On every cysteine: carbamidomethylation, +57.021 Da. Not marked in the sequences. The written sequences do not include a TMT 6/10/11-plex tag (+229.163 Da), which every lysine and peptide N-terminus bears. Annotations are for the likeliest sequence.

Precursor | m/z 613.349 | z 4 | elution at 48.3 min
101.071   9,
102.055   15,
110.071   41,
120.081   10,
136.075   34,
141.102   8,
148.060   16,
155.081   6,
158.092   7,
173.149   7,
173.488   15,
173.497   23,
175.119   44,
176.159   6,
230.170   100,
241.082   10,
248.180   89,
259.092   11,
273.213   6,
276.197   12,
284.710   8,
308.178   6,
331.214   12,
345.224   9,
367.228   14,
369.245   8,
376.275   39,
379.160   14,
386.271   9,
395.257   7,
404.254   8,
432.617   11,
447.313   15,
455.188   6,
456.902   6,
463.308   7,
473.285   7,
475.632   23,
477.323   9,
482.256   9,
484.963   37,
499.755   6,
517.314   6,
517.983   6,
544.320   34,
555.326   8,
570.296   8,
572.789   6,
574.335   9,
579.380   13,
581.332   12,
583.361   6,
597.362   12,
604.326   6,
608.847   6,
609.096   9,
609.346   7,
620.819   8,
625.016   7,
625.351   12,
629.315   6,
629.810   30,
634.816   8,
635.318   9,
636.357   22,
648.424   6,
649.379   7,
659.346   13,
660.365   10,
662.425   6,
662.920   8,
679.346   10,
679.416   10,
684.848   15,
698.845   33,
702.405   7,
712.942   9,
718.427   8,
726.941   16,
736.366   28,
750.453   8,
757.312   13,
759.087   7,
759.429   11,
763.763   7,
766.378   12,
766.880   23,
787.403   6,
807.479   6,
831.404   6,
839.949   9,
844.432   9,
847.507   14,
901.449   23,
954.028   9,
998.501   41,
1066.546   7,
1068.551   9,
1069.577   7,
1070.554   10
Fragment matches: 175.119 [y1], 345.224 [y3], 473.285 [y4], 544.320 [y5], 659.346 [y6], 787.403 [y8], 844.432 [y9], 901.449 [y10], 998.501 [y11], 499.755 [y11++], 620.819 [y13++], 386.271 [b1], 404.254 [b6+++], 662.425 [b7++], 726.941 [b8++], 484.963 [b8+++], 517.314 [b9+++], 555.326 [b11+++], 574.335 [b12+++], 954.028 [b14++], 636.357 [b14+++], 759.429 [b18+++], 158.092 [y1-NH3], 579.380 [b3-NH3], 597.362 [b6-NH3++], 718.427 [b8-NH3++], 608.847 [p-H2O++++], 609.096 [p-NH3++++], 455.188 [int PGGGAD], 101.071 [imm Q], 102.055 [imm E], 230.170 [tag ion], 609.346 [p-NH3++++ isotope], 662.920 [b7++ isotope]
Ranking:
- RPIPCKLEPGGGADAQAVR: 99%
Modifications: only the fixed ones
Molecular formula: C100[13C]8H182N30[15N]2O30S
Calculated monoisotopic mass: 2449.3629 Da
Bonds covered: 13 of 18
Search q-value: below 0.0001
Observed mass: 2449.367 Da

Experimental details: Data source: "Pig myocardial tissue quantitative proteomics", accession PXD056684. Species sampled: Sus scrofa domesticus. Sample conditions: strain: Large White; material: myocardial tissue. Digestion was done with trypsin. Fragmentation by HCD; spectra measured on Orbitrap Fusion.